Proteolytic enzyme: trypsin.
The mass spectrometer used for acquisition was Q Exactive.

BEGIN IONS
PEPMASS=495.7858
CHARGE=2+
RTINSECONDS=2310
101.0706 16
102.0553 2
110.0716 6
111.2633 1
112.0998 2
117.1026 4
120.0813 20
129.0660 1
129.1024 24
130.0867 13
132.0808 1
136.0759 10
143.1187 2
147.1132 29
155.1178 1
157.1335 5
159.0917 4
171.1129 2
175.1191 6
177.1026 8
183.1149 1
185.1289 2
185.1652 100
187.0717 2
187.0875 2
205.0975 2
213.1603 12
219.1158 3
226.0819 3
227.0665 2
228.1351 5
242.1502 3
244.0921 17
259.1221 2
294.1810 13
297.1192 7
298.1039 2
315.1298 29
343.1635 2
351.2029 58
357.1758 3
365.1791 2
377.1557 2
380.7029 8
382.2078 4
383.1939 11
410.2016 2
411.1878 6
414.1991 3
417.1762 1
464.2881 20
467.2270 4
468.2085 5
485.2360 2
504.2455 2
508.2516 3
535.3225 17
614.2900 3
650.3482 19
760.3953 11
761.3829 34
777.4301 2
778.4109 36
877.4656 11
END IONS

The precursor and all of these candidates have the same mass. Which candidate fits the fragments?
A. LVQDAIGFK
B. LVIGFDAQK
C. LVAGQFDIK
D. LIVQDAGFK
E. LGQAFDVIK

A
The b and y ion matches total 9 for A, 4 for B, 5 for C, 4 for D and 3 for E.

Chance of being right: 99%
What each peak is:
101.0706 → immonium Q
120.0813 → immonium F
129.1024 → y1-H2O
130.0867 → y1-NH3
143.1187 → internal-IG-CO
147.1132 → y1
157.1335 → internal-AI-CO
171.1129 → internal-IG
177.1026 → internal-GF-CO
185.1289 → internal-AI
185.1652 → a2
187.0717 → internal-DA
205.0975 → internal-GF
213.1603 → b2
228.1351 → internal-VQ
242.1502 → internal-AIG
244.0921 → internal-QD
294.1810 → y2
315.1298 → internal-QDA
343.1635 → internal-VQD
351.2029 → y3
357.1758 → internal-DAIG
380.7029 → y7-H2O(2+)
414.1991 → internal-VQDA
464.2881 → y4
535.3225 → y5
650.3482 → y6
760.3953 → y7-H2O
761.3829 → y7-NH3
778.4109 → y7
877.4656 → y8